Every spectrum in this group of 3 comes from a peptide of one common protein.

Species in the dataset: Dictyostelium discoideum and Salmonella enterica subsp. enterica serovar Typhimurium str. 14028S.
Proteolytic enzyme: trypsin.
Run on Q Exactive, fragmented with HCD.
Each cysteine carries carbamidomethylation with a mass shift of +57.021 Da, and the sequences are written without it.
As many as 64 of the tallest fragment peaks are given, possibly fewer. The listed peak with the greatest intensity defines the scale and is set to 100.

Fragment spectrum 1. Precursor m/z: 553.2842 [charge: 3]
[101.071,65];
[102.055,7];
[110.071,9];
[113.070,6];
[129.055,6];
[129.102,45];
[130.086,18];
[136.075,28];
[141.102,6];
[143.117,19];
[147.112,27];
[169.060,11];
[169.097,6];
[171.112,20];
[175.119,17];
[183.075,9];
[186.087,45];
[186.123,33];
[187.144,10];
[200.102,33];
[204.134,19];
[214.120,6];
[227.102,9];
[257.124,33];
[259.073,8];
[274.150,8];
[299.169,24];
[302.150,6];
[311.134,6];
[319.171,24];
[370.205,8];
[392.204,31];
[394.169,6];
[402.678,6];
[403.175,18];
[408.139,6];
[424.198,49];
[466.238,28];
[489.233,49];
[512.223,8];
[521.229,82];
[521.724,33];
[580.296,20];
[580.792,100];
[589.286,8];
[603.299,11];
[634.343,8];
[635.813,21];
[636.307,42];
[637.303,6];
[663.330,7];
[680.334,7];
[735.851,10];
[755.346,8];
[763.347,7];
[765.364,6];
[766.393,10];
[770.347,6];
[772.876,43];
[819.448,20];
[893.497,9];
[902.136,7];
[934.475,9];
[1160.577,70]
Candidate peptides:
1. IGQAQPEDGKQ(deam)ISTGK [confident, 98%]
What each peak is:
147.112	y_1
204.134	y_2
392.204	y_4
634.343	y_6
819.448	y_8
934.475	y_9
1160.577	y_11
580.792	y_11^2
680.334	y_13^2
772.876	y_15^2
171.112	b_2
299.169	b_3
370.205	b_4
129.102	y_1-H2O
130.086	y_1-NH3
186.123	y_2-H2O
635.813	y_12-H2O^2
636.307	y_12-NH3^2
735.851	y_14-NH3^2
143.117	a_2
257.124	int GQA
101.071	imm(Q)
102.055	imm(E)

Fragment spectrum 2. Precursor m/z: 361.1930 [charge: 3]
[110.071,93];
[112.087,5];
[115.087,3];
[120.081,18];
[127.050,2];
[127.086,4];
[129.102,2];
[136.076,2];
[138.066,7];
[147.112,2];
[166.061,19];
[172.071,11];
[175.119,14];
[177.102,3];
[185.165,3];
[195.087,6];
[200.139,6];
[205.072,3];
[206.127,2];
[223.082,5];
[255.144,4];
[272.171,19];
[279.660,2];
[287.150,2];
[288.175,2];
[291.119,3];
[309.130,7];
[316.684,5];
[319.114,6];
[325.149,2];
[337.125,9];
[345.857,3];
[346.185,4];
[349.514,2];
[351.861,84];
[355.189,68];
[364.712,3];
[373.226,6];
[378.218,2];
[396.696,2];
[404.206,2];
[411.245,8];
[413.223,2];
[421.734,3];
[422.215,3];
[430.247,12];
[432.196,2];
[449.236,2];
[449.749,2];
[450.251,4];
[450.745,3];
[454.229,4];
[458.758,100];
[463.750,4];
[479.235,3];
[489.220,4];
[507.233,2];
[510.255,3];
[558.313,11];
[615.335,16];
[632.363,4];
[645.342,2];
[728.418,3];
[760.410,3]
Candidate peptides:
1. (fo)-HGNLGFRPR [probable, 90%]
What each peak is:
175.119	y_1
272.171	y_2
288.175	y_4^2
632.363	y_5
316.684	y_5^2
373.226	y_6^2
430.247	y_7^2
458.758	y_8^2
166.061	b_1
223.082	b_2
337.125	b_3
507.233	b_5
454.229	b_8^2
255.144	y_2-NH3
411.245	y_3-NH3
206.127	y_3-NH3^2
558.313	y_4-NH3
279.660	y_4-NH3^2
615.335	y_5-NH3
728.418	y_6-NH3
364.712	y_6-NH3^2
421.734	y_7-NH3^2
205.072	b_2-H2O
319.114	b_3-H2O
432.196	b_4-H2O
489.220	b_5-H2O
396.696	b_7-H2O^2
138.066	a_1
195.087	a_2
309.130	a_3
479.235	a_5
355.189	p-H2O^3
172.071	int GN
110.071	imm(H)
112.087	imm(R-NH3)
120.081	imm(F)

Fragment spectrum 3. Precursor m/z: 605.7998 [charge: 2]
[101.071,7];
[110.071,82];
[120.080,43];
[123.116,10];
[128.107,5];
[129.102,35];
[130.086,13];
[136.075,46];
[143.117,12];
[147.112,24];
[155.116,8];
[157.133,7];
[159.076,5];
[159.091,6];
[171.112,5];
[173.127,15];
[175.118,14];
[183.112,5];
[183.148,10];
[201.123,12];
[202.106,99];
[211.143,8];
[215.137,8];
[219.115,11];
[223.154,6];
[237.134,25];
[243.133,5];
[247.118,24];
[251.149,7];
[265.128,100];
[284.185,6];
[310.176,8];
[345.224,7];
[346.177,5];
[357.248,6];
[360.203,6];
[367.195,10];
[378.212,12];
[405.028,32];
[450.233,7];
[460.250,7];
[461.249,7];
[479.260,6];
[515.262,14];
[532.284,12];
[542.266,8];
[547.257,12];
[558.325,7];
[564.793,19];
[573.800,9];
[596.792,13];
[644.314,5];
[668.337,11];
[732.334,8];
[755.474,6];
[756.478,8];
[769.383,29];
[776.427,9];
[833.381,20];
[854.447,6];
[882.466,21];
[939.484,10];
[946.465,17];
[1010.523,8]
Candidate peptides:
1. (fo)-VHLTAFM(ox)GYK [probable, 90%]
What each peak is:
147.112	y_1
310.176	y_2
367.195	y_3
732.334	y_6
833.381	y_7
946.465	y_8
542.266	y_9^2
265.128	b_2
378.212	b_3
479.260	b_4
129.102	y_1-H2O
130.086	y_1-NH3
450.233	y_4-CH4SO
668.337	y_6-CH4SO
769.383	y_7-CH4SO
882.466	y_8-CH4SO
247.118	b_2-H2O
360.203	b_3-H2O
461.249	b_4-H2O
532.284	b_5-H2O
237.134	a_2
573.800	p-CH4SO^2
596.792	p-H2O^2
215.137	int LT
223.154	int HL-CO
251.149	int HL
110.071	imm(H)
120.080	imm(F)
136.075	imm(Y)

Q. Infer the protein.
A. Large ribosomal subunit protein uL3 (rpl3, P34113, Dictyostelium discoideum).

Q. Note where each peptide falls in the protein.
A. HGNLGFRPR (11-19), VHLTAFMGYK (41-50), IGQAQPEDGKQISTGK (288-303).

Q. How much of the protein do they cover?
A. covered=35; length=398 residues; coverage=9%